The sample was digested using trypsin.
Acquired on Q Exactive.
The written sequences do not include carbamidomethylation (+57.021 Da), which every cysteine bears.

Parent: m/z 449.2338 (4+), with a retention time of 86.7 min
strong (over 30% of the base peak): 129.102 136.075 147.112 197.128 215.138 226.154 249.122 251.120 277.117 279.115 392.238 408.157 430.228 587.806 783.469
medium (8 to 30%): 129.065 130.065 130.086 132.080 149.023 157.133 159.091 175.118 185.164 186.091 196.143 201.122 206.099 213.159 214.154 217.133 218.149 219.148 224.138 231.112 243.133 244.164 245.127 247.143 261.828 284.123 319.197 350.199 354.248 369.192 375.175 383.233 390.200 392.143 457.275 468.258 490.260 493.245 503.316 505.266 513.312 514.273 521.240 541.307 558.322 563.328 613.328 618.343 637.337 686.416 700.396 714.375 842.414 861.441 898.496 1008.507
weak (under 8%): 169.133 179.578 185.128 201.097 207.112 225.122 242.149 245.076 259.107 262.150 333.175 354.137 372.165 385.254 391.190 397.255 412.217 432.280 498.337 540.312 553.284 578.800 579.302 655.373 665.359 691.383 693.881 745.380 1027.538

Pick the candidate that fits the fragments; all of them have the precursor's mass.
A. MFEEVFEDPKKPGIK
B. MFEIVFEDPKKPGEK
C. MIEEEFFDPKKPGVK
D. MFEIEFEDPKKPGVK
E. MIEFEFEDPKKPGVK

Choice B (MFEIVFEDPKKPGEK).

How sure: 0.99
What each peak is: y1 (147.112); y3 (333.175); y4 (430.228); y5 (558.322); y6 (686.416); y7 (783.469); y7^2 (392.238); y7^3 (261.828); y8 (898.496); y9 (1027.538); y9^2 (514.273); y10^2 (587.806); y11^2 (637.337); y12^2 (693.881); b2 (279.115); b3 (408.157); b4 (521.240); y1-H2O (129.102); y1-NH3 (130.086); y4-H2O (412.217); y5-H2O (540.312); y7-H2O^2 (383.233); y9-H2O^2 (505.266); y10-H2O^2 (578.800); a2 (251.120); a4 (493.245); int PGE (284.123); int PKK (354.248); int FEI (390.200); int FED (392.143); y10-H2O^2 iso1 (579.302)
Probably mixed in: QLPFFTSEHIK/3 at m/z 449.57, with b2 (242.149); y3 (397.255); y5 (613.328); y6 (714.375); y7 (861.441); y8 (1008.507)